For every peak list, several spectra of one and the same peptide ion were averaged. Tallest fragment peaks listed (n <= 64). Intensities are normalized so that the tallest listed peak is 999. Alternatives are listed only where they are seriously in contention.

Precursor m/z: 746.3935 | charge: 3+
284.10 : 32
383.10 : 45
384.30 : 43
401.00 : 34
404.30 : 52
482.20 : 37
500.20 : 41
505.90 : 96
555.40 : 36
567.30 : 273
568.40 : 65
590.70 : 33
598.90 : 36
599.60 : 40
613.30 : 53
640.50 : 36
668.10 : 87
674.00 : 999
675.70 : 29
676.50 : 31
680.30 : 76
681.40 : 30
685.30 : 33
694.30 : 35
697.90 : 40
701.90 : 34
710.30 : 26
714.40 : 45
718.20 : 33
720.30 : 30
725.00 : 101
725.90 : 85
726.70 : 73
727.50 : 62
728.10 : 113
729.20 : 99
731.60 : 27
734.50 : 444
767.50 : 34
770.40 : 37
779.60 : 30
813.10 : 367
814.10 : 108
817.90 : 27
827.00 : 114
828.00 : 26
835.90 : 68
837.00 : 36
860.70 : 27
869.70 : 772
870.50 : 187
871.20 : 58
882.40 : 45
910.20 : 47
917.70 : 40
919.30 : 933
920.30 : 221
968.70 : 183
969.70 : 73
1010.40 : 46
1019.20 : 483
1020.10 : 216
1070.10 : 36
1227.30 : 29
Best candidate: VTTVVIDDDVAVKDSLYTAGR [high]
Calculated monoisotopic mass: 2236.1587 Da; Bonds covered: 14 of 20; Source protein: PEP-dependent dihydroxyacetone kinase, dihydroxyacetone-binding subunit DhaK (dhaK, P76015); Order not shown by the fragments: V1-T2, D9-V10, T18-R21
Explained peaks: 404.30 -> y4 | 482.20 -> b5-18 | 500.20 -> b5 | 505.90 -> y9^2 | 555.40 -> y10^2 | 567.30 -> y5 | 568.40 -> y5 13C | 590.70 -> y11^2 | 613.30 -> b6 | 680.30 -> y6 | 681.40 -> y6 13C | 697.90 -> y13^2 | 767.50 -> y7 | 813.10 -> y15^2 | 827.00 -> b16-18^2 | 835.90 -> b16^2 | 869.70 -> y16^2 | 882.40 -> y8 | 919.30 -> y17^2 | 968.70 -> y18^2 | 1010.40 -> y9 | 1019.20 -> y19^2

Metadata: Derived from Escherichia coli. Ions fragmented via CID. Fragments were measured at unit resolution, so match them within 0.5 m/z.